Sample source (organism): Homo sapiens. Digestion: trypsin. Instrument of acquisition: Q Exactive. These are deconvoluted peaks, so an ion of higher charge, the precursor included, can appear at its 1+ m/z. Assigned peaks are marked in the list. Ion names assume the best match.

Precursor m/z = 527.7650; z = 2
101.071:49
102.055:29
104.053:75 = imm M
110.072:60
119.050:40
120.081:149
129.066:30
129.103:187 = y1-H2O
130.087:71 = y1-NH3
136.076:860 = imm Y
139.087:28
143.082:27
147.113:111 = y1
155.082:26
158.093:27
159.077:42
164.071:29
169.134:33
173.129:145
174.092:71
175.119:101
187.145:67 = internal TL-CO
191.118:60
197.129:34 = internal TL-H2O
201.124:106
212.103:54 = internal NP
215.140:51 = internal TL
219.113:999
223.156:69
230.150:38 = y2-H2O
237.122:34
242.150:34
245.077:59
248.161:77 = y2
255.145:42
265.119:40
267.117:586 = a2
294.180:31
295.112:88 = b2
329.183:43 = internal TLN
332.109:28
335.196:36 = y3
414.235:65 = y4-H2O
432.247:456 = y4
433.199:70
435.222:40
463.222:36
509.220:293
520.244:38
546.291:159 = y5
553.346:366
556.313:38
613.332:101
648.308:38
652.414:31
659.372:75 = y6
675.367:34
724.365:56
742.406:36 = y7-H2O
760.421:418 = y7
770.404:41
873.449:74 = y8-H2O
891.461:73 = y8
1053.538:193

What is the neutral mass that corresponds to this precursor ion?
Using (m/z − 1.00728) × 2, the mass is 1053.515 Da.

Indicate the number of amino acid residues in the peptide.
A total of 9 residues.

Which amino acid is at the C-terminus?
K = lysine.

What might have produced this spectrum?
YMTLNPSTK
Assignment confidence: 0.99

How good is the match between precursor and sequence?
The calculated value is m/z 527.7655, and the resulting error is -1.0 ppm.

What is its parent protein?
Tyrosine-protein kinase BAZ1B (BAZ1B, Q9UIG0), residues 298 to 306.

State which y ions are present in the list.
y1, y2, y3, y4, y5, y6, y7 and y8.